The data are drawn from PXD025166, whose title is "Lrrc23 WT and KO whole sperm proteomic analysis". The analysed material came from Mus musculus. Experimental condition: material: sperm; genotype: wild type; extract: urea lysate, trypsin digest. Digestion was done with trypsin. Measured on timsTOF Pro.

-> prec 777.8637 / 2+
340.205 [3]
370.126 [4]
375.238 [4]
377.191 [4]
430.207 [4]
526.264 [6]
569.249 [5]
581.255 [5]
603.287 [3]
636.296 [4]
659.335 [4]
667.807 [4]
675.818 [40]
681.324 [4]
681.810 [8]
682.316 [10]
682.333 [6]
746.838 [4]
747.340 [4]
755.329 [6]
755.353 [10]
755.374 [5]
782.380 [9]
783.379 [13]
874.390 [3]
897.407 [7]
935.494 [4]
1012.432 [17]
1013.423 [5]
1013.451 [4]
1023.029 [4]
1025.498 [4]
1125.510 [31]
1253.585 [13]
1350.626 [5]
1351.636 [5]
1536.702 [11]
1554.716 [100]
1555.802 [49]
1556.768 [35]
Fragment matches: 681.324 -> y6 | 782.380 -> y7 | 897.407 -> y8 | 1012.432 -> y9 | 1125.510 -> y10 | 1253.585 -> y11 | 1350.626 -> y12 | 675.818 -> y12^2 | 430.207 -> b3 | 874.390 -> b7 | 526.264 -> b4-NH3 | 755.329 -> b6-H2O | 1554.716 -> prec | 1351.636 -> y12 iso1
Candidate: [+57.0215]-FPQLDDTSFANSR
Certainty: 0.80
Lower-ranked matches: something unlisted 0.20
Measured neutral mass: 1553.713 Da